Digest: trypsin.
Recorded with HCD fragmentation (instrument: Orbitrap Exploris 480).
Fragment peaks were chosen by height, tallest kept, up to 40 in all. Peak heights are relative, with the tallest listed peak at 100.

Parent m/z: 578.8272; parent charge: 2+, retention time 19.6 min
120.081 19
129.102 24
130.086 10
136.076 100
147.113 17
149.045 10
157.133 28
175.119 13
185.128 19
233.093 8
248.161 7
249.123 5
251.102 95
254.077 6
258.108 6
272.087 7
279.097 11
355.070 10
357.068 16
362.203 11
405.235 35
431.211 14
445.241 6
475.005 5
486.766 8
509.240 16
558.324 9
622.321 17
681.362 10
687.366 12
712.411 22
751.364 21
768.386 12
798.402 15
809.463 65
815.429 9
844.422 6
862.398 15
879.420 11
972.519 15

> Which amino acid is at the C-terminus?
Lysine, symbol K.

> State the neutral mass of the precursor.
The value is 1155.640 Da, the product of (m/z − 1.00728) and 2.

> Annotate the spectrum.
147.113 y1 +K | 362.203 y3 +TN | 712.411 y6 +PRP | 809.463 y7 +P | 405.235 y7(2+) | 972.519 y8 +Y | 486.766 y8(2+) | 185.128 b2 +AL | 445.241 b4 +YP | 129.102 y1-H2O | 130.086 y1-NH3 | 157.133 a2 | 136.076 Imm-Y

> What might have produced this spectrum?
ALYPPRPTNK
Match confidence: 0.99
Looks chimeric with: DYQELM[Oxidation]NTK (2+), giving 248.161 y2 | 279.097 b2 | 509.240 y4 | 622.321 y5 | 751.364 y6 | 879.420 y7